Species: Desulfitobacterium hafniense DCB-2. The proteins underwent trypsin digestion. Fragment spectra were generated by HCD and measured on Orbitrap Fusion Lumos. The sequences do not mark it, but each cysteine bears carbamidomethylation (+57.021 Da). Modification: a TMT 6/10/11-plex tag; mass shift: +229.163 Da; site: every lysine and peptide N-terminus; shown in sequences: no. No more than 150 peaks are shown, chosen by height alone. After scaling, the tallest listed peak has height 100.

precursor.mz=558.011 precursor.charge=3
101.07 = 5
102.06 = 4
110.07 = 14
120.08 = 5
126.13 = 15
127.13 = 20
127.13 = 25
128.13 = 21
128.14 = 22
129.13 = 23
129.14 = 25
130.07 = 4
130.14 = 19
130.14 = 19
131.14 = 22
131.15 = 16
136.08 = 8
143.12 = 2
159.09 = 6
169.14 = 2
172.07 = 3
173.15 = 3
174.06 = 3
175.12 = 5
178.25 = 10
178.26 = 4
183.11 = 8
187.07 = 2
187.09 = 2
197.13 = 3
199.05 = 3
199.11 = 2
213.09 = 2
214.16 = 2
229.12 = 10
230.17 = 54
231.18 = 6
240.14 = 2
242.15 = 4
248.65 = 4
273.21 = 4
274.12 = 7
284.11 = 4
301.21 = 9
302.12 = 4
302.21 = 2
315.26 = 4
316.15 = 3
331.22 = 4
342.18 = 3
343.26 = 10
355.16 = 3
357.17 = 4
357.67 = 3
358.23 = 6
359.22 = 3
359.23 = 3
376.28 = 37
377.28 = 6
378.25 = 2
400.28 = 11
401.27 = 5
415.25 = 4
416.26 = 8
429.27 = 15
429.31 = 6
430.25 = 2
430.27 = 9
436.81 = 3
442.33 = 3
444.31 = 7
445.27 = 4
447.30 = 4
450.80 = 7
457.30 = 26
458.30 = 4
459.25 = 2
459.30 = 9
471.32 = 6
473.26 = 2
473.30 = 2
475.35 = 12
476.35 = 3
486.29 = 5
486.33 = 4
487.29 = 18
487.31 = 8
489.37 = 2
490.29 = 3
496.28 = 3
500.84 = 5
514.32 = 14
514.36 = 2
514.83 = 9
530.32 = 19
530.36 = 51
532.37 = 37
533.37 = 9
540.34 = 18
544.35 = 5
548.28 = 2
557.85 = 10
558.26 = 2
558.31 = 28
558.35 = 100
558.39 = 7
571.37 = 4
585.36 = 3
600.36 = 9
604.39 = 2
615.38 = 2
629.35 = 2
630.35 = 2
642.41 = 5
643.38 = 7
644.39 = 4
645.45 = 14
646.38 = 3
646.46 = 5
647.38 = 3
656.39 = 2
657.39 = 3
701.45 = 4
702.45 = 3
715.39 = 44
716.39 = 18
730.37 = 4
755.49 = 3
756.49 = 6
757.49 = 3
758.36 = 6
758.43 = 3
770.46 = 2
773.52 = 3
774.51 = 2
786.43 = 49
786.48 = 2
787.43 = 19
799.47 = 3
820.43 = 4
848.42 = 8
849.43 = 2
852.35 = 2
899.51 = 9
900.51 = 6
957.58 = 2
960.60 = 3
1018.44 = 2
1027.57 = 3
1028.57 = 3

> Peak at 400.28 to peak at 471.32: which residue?
Between the peaks lies a gap of 71.04, matching alanine (A), for which the residue mass is 71.04.

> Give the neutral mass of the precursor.
1671.011 Da, which is the difference m/z − 1.00728 multiplied by 3.

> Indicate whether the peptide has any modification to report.
None.

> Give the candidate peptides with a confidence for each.
AVAEDALQLGVK 0.99

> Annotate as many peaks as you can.
y(1) (376.28), y(2) (475.35), y(3) (532.37), y(4) (645.45), y(5) (773.52), b(1) (301.21), b(2) (400.28), b(3) (471.32), b(4) (600.36), b(5) (715.39), b(6) (786.43), b(7) (899.51), b(8) (1027.57), y(3)-H2O (514.36), y(5)-NH3 (756.49), a(1) (273.21), a(6) (758.43), immonium Q (101.07), immonium E (102.06), whole tag (230.17), reporter (126.13), reporter (127.13), reporter (127.13), reporter (128.13), reporter (128.14), reporter (129.13), reporter (129.14), reporter (130.14), reporter (130.14), reporter (131.14), reporter (131.15), whole tag isotope (231.18), b(1) isotope (302.21), y(1) isotope (377.28), y(2) isotope (476.35), y(3) isotope (533.37), y(4) isotope (646.46), b(5) isotope (716.39), y(5)-NH3 isotope (757.49), y(5) isotope (774.51), b(6) isotope (787.43), b(7) isotope (900.51), b(8) isotope (1028.57)

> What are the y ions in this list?
y1, y2, y3, y4 and y5.

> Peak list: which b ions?
b1, b2, b3, b4, b5, b6, b7 and b8.

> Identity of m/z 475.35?
m/z 475.35 corresponds to y(2), i.e. the last 2 residues (VK), charge 1+.

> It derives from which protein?
Extracellular solute-binding protein family 5 (Dhaf_0331, B8G0X9), residues 397 to 408.